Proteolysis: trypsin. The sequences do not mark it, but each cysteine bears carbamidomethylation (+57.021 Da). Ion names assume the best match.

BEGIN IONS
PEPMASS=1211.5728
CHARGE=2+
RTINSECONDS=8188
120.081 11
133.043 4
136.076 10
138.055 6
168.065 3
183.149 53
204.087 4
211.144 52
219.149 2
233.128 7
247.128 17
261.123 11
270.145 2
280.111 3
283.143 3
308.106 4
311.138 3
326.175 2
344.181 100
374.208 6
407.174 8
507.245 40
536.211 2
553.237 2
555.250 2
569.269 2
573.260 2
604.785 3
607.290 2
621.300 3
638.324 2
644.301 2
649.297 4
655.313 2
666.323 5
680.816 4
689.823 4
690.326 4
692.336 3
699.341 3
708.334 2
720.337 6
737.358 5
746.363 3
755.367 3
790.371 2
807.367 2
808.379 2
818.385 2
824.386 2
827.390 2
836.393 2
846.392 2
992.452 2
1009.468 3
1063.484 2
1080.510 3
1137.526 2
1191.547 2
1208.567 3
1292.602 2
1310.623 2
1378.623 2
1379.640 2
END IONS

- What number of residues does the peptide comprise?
  Number of residues: 24.

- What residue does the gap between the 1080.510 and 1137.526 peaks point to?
  Subtraction gives 57.016, which matches the residue mass of glycine (G) (57.021).

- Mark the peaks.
  120.081  imm F
133.043  imm C(cam)
136.076  imm Y
183.149  int(PL-CO)
211.144  int(PL)
233.128  int(YP-CO)
247.128  y2
261.123  int(YP)
280.111  int(CF-CO)
283.143  a2
308.106  int(CF)
311.138  b2
344.181  y3
374.208  int(YPL)
407.174  int(CFV)
507.245  y4
536.211  b5-NH3
553.237  b5
638.324  a6
649.297  b6-NH3
666.323  b6
720.337  b7-NH3
737.358  b7
807.367  b8-NH3
824.386  b8
992.452  b11-NH3
1009.468  b11
1063.484  b12-NH3
1080.510  b12
1137.526  b13
1191.547  b14-NH3
1208.567  b14
1378.623  b16-H2O

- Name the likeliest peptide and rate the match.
  YFAGNLASGGAAGATSLCFVYPLD
Match confidence: confident